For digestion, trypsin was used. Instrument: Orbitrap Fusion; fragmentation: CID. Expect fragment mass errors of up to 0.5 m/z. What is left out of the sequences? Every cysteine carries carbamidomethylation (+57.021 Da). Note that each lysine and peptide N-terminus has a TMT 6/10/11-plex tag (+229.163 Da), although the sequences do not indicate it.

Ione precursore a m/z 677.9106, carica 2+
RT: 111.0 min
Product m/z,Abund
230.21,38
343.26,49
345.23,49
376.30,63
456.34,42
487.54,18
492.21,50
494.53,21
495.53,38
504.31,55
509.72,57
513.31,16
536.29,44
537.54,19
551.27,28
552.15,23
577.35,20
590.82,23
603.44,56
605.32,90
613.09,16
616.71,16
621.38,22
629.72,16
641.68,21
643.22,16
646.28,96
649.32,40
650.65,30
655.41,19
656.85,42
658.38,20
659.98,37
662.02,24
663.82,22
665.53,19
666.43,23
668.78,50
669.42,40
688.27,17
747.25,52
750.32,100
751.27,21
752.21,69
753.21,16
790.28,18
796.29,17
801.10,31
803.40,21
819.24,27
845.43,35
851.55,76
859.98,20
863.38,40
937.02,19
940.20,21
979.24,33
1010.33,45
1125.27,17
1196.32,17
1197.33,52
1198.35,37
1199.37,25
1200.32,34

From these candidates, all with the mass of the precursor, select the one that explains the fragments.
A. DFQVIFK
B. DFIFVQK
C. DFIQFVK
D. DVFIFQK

DFIFVQK, choice B. b and y ions that find a matching peak: 6 for A, 12 for B, 8 for C and 7 for D.

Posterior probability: 99%
Explained peaks:
345.23: b1
376.30: y1
492.21: b2
504.31: y2
577.35: a3
603.44: y3
605.32: b3
668.78: prec-H2O 2+
750.32: y4
751.27: y4 iso1
752.21: b4
753.21: b4 iso1
851.55: b5
863.38: y5
1010.33: y6